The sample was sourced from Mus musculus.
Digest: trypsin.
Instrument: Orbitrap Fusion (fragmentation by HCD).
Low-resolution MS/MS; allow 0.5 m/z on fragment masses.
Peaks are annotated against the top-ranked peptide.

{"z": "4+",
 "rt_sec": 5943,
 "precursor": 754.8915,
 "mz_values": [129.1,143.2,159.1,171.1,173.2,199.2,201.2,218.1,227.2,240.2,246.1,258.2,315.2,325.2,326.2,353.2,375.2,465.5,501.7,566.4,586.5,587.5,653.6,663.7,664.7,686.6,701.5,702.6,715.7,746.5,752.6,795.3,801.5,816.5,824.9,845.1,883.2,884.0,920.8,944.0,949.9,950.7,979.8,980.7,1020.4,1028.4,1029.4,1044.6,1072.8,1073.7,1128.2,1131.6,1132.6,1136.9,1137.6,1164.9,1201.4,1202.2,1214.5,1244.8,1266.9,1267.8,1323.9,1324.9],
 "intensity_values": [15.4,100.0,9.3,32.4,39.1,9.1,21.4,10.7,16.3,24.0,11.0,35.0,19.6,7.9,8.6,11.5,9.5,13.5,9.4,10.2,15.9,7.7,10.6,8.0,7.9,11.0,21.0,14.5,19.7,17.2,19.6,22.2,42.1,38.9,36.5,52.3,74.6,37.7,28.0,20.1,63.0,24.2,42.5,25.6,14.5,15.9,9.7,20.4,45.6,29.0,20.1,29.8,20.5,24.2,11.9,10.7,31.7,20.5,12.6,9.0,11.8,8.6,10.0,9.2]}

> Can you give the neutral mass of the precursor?
Result 3015.537 Da; calc: (m/z − 1.00728) × 4.

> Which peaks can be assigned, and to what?
586.5 y5, 701.5 y6 +D, 816.5 y7 +D, 465.5 y8 2+ +I, 1044.6 y9 +D, 1131.6 y10 +S, 566.4 y10 2+, 1244.8 y11 +I, 979.8 y17 2+, 653.6 y17 3+, 1072.8 y18 2+ +W, 715.7 y18 3+, 1136.9 y19 2+ +Q, 1201.4 y20 2+ +E, 801.5 y20 3+, 1266.9 y21 2+ +M, 845.1 y21 3+, 1323.9 y22 2+ +N, 883.2 y22 3+, 920.8 y23 3+ +L, 949.9 y24 3+ +S, 171.1 b2 +GI, 258.2 b3 +S, 240.2 b3-H2O, 353.2 b4-H2O, 143.2 a2, 159.1 Imm-W, 587.5 y5 iso1, 1132.6 y10 iso1

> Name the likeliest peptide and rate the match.
- GISLNMEQWSQLKEQISDIDDAVRKL | very strong, 99%

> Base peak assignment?
m/z: 143.2 | Ion: a2 | Description: the first 2 residues (GI), charge 1+, minus CO

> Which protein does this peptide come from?
Activated RNA polymerase II transcriptional coactivator p15 (Sub1, P11031), residues 102 to 127.

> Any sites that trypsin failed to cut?
Count: 3. Location: after K13, R24 and K25.

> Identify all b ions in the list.
b2 and b3.